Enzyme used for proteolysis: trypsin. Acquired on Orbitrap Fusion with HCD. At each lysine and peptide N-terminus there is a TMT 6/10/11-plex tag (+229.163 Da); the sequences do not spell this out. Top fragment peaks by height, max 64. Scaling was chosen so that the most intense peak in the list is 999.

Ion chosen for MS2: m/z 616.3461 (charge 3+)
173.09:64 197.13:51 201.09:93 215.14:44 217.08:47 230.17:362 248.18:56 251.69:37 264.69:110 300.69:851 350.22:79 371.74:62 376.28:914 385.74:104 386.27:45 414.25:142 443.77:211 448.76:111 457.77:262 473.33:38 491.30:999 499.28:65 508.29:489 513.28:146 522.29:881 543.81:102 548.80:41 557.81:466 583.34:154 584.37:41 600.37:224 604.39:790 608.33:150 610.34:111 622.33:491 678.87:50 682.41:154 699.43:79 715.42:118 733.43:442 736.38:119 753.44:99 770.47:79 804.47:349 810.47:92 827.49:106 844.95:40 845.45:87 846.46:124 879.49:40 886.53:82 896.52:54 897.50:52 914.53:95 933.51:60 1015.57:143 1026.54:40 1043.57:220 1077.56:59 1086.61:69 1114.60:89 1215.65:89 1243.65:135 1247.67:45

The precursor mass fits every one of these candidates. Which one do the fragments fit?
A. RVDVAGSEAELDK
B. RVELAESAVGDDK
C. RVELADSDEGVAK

A, peptide RVDVAGSEAELDK. Matched b and y ions stand at 27 for A, 5 for B and 3 for C.

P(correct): 0.99
Peak identities: y1 at 376.28, y2 at 491.30, y3 at 604.39, y4 at 733.43, y5 at 804.47, y6 at 933.51, y8 at 1077.56, y10 at 1247.67, b1 at 386.27, b3 at 600.37, b3^2+ at 300.69, b4 at 699.43, b4^2+ at 350.22, b5 at 770.47, b5^2+ at 385.74, b6 at 827.49, b6^2+ at 414.25, b7 at 914.53, b7^2+ at 457.77, b8 at 1043.57, b8^2+ at 522.29, b9 at 1114.60, b9^2+ at 557.81, b10 at 1243.65, b10^2+ at 622.33, b11^2+ at 678.87, b12^2+ at 736.38, y4-H2O at 715.42, b3-NH3 at 583.34, b4-NH3 at 682.41, b5-NH3 at 753.44, b6-NH3 at 810.47, b7-H2O at 896.52, b7-NH3 at 897.50, b7-H2O^2+ at 448.76, b8-NH3 at 1026.54, b8-H2O^2+ at 513.28, b9-H2O^2+ at 548.80, a7 at 886.53, a8 at 1015.57, a9 at 1086.61, a10 at 1215.65, precursor-H2O^3+ at 610.34, internal-EA-CO at 173.09, internal-EA at 201.09, internal-SE at 217.08, whole tag at 230.17